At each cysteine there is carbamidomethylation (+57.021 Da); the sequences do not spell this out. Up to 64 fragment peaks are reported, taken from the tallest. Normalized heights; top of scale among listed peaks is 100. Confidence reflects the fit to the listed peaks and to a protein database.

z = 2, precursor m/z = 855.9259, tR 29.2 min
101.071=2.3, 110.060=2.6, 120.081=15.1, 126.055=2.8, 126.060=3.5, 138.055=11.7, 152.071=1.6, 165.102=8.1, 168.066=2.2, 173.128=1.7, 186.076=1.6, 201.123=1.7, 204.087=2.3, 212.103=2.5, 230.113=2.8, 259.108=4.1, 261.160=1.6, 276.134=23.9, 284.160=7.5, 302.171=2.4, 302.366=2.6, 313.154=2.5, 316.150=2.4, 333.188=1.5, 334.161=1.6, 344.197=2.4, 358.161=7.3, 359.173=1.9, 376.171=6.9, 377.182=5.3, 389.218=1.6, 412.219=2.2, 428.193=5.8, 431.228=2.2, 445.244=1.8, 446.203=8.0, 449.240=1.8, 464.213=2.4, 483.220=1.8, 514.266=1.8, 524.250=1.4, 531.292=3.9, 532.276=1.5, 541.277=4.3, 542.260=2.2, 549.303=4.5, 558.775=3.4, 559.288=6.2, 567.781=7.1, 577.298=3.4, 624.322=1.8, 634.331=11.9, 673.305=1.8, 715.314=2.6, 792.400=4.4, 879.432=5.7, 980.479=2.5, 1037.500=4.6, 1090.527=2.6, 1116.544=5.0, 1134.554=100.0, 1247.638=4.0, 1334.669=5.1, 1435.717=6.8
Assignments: {"333.188": "y3 +TGR", "634.331": "y6 +PGF", "792.400": "y8 +GT", "879.432": "y9 +S", "980.479": "y10 +T", "1037.500": "y11 +G", "1134.554": "y12 +P", "567.781": "y12++", "1247.638": "y13 +L", "624.322": "y13++", "1334.669": "y14 +S", "1435.717": "y15 +T", "276.134": "b2 +FQ", "377.182": "b3 +T", "464.213": "b4 +S", "577.298": "b5 +L", "1116.544": "y12-H2O", "558.775": "y12-H2O++", "259.108": "b2-NH3", "359.173": "b3-H2O", "446.203": "b4-H2O", "559.288": "b5-H2O", "549.303": "a5", "173.128": "SL-CO internal", "201.123": "SL internal", "212.103": "QT-H2O internal", "230.113": "QT internal", "284.160": "TSL-H2O internal", "302.171": "TSL internal", "101.071": "Q immonium", "120.081": "F immonium"}
Rank 1: FQTSLPGTSGTPGFTGR
Est. probability: 0.99
Modified residues: none | Monoisotopic mass: 1709.8373 Da | Matched intensity: 72% | Cleavages seen: 10 of 16 | Protein: Porin family protein (JBJ86_06135, A0AAN5PIP3) | Location: 102-118 | Organism: Legionella pneumophila

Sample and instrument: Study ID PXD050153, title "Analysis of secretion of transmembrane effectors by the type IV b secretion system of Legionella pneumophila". Sample: Legionella pneumophila. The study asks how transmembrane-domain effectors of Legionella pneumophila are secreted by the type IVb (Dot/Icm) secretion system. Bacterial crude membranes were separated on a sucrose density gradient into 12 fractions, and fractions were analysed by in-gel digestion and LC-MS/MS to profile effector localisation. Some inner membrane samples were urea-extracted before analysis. For digestion, trypsin was used. MS/MS on Q Exactive, fragmentation by HCD.